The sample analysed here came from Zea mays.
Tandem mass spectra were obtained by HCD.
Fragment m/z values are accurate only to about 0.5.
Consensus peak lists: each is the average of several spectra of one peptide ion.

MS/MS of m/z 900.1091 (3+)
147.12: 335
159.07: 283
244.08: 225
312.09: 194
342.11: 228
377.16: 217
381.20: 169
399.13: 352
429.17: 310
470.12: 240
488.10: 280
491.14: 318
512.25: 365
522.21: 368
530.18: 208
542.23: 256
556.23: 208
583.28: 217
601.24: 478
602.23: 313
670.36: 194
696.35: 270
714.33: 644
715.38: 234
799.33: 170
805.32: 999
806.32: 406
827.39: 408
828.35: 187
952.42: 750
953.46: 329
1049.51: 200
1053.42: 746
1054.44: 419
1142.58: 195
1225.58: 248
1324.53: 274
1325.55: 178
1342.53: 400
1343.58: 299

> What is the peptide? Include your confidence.
1) LGDSDLLISEVTLGTMTFGEQNTEK: 99%

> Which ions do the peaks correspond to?
805.32 (y7), 952.42 (y8), 1053.42 (y9), 714.33 (b7), 601.24 (b6), 1054.44 (y9 13C), 827.39 (b8), 806.32 (y7 13C), 1342.53 (y12), 522.21 (b10++), 147.12 (y1), 953.46 (y8 13C), 491.14 (y4), 1343.58 (y12 13C), 488.10 (b5), 1324.53 (y12-H2O), 696.35 (b7-H2O), 1225.58 (b12-H2O), 470.12 (b5-H2O), 715.38 (b7 13C), 377.16 (y3), 583.28 (b6-H2O), 1049.51 (y19++), 1142.58 (b11), 1325.55 (y12-H2O 13C), 799.33 (a8)

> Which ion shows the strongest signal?
What appears at m/z 805.32 is y7, namely the last 7 residues (GEQNTEK), charge 1+.

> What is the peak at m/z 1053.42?
The identity of the m/z 1053.42 peak is y9: the last 9 residues (TFGEQNTEK), charge 1+.